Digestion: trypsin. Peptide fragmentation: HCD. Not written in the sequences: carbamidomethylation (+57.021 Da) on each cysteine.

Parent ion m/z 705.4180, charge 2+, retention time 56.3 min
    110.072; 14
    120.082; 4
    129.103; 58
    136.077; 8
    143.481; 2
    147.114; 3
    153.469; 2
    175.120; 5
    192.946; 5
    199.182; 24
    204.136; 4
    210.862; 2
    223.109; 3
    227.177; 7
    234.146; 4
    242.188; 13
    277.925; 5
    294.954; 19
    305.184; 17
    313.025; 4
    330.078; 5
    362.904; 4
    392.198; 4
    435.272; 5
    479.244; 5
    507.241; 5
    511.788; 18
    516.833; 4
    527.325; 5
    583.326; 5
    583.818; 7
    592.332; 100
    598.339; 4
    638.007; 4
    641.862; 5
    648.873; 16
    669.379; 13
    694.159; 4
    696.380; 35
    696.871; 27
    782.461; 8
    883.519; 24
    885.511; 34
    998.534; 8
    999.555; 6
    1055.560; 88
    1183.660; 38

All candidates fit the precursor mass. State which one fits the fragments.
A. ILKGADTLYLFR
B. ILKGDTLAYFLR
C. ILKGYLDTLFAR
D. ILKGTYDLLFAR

Answer: B

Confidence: 0.99
Marked peaks: 120.082 (imm F); 136.077 (imm Y); 175.120 (y1); 199.182 (a2); 227.177 (b2); 242.188 (int(LK)); 435.272 (y3); 527.325 (b5); 583.326 (y10-H2O 2+); 583.818 (y10-NH3 2+); 592.332 (y10 2+); 598.339 (y4); 648.873 (y11 2+); 669.379 (y5); 782.461 (y6); 883.519 (y7); 998.534 (y8); 1055.560 (y9); 1183.660 (y10)